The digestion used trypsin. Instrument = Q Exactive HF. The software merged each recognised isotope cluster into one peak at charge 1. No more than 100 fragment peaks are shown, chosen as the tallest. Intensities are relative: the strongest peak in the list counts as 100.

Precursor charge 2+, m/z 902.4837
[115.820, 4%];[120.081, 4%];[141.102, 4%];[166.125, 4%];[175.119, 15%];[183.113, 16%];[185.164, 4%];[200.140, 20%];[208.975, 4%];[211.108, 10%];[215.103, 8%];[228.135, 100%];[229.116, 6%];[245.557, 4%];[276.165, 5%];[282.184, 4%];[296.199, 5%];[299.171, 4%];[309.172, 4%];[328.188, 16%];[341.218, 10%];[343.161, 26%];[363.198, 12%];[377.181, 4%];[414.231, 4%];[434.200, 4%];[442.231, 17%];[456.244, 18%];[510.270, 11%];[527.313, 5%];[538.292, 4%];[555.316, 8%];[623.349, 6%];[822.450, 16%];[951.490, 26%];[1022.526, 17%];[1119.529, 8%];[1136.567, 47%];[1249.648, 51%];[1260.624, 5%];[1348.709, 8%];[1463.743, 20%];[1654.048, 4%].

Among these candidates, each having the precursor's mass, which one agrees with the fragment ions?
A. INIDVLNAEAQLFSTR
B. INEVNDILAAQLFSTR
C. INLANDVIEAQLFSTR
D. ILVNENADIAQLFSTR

Answer: A

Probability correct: 0.99
Explained peaks:
ion	m/z
Imm-F	120.081
y1	175.119
a2	200.140
b2-NH3	211.108
int. DV	215.103
b2	228.135
int. ID	229.116
y2	276.165
int. LNA	299.171
int. IDV	328.188
b3	341.218
int. NID	343.161
y3	363.198
int. NIDV	442.231
b4	456.244
y4	510.270
b5-NH3	538.292
b5	555.316
y5	623.349
y7	822.450
y8	951.490
y9	1022.526
y10-NH3	1119.529
y10	1136.567
y11	1249.648
y12	1348.709
y13	1463.743